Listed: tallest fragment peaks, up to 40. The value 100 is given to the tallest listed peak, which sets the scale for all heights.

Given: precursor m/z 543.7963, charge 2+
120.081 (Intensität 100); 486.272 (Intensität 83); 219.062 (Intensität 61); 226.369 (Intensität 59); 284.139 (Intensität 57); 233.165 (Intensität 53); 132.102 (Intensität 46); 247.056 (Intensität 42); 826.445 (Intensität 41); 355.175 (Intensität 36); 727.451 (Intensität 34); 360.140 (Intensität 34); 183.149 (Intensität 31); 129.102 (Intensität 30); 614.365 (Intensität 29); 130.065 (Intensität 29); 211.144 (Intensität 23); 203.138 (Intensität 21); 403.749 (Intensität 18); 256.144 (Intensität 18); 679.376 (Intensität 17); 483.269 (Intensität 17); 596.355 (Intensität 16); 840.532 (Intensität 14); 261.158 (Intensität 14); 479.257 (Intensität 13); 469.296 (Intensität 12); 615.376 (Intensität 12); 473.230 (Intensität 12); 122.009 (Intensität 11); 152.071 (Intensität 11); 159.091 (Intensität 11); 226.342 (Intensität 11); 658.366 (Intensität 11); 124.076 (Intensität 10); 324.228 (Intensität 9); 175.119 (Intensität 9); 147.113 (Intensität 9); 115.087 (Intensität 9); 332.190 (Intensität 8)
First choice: C[Methylthio]PLLKPWAL
Match confidence: 0.99
Lower-ranked matches: n/a
Mods: methylthio (MMTS) blocking on C1; Monoisotopic mass: 1085.5766 Da; Error: +1.3 ppm; Bonds covered: 7 of 8; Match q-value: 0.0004; Protein match: Fructose-bisphosphate aldolase A (ALDOA, P04075); Residues: 290-298; Species: Homo sapiens; Peptide ends: one end was not made by the enzyme
Labelled peaks: 122.009 -> a1; 132.102 -> y1; 159.091 -> imm. W; 203.138 -> y2; 219.062 -> a2; 247.056 -> b2; 324.228 -> int. PLL; 355.175 -> int. PWA; 360.140 -> b3; 469.296 -> y8 2+; 473.230 -> b4; 483.269 -> int. KPWA; 486.272 -> y4; 614.365 -> y5; 727.451 -> y6; 840.532 -> y7

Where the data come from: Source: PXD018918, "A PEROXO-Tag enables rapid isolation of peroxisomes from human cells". Source species: Homo sapiens. The sample: strain: HEK293T; material: whole-cell lysate; extract: none (whole-cell digest); pool: Control-PEROXO and HA-PEROXO cells combined, high pH fractionated. Proteins were digested with trypsin. The measurements were made on Q Exactive HF-X.